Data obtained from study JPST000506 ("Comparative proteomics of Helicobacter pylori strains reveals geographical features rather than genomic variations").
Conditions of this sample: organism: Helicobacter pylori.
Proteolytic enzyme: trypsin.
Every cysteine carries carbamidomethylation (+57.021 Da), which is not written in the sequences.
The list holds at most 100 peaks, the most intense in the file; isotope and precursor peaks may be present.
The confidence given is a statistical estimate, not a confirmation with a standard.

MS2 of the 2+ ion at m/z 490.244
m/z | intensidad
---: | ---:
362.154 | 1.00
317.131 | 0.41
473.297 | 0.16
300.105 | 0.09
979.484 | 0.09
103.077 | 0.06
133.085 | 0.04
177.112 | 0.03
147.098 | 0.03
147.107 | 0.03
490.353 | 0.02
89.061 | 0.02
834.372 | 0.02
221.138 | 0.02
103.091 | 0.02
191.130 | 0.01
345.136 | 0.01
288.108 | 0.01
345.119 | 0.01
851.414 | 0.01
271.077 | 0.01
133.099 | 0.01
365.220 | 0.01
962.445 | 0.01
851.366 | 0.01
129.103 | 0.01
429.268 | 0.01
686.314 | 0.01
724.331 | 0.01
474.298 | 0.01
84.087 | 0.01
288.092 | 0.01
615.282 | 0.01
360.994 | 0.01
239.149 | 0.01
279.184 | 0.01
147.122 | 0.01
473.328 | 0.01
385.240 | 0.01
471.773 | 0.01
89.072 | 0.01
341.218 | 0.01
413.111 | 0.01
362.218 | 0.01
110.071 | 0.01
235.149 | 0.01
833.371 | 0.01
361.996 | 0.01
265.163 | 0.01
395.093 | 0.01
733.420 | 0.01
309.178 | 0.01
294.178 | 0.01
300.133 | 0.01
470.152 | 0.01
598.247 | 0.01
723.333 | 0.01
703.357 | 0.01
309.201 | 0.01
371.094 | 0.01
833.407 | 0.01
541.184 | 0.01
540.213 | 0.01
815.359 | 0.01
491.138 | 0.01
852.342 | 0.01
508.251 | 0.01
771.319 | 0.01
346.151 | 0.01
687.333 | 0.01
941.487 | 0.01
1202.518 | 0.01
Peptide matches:
1. KQENDAFK	0.60
2. anything else	0.40
Fragment assignments: 129.103 is y1-H2O | 239.149 is b2-H2O | 294.178 is y2 | 365.220 is y3 | 598.247 is b5-NH3 | 615.282 is b5 | 686.314 is b6 | 723.333 is y6 | 815.359 is b7-H2O | 833.371 is b7 | 834.372 is y7-NH3 | 979.484 is precursor